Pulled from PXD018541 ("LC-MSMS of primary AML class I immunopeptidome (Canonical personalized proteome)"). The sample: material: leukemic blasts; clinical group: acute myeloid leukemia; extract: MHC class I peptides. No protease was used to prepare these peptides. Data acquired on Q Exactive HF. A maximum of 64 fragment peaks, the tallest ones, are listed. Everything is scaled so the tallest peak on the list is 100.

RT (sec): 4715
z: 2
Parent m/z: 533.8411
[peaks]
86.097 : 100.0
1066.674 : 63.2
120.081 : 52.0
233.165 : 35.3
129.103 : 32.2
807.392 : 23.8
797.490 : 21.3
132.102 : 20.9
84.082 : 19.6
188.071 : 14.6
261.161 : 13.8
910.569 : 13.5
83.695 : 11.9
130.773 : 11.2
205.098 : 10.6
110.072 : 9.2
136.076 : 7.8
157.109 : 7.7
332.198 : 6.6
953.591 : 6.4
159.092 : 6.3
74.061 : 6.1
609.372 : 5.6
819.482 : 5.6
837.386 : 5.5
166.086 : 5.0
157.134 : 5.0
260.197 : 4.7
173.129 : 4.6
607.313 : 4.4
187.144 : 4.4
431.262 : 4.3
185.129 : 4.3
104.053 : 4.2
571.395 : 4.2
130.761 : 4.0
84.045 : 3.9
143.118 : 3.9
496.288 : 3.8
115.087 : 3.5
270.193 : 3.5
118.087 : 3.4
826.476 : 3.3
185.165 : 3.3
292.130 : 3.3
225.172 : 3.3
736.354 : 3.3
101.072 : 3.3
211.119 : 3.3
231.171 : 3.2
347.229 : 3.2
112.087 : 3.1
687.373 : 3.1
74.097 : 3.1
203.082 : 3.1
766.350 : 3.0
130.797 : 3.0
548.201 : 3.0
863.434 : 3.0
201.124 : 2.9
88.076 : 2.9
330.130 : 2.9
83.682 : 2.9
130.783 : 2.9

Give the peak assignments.
y1 +L at 132.10 | y2 +V at 231.17 | y5 +LAR at 571.40 | y7 +PE at 797.49 | y8 +L at 910.57 | b2 +RL at 270.19 | b4 +PE at 496.29 | b5 +L at 609.37 | b6-NH3++ at 332.20 | b7-NH3 at 819.48 | precursor at 1066.67 | imm E-H2O at 84.05 | imm L/I at 86.10 | imm R-NH3 at 112.09

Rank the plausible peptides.
RLPELARVL, probability 99%

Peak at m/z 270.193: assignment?
m/z 270.193 is b2: the first 2 residues (RL), charge 1+.

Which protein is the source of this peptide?
DNA replication factor Cdt1 (CDT1, Q9H211), residues 453 to 461.

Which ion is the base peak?
Ion imm L/I is the peak at m/z 86.097: the immonium ion of leucine or isoleucine.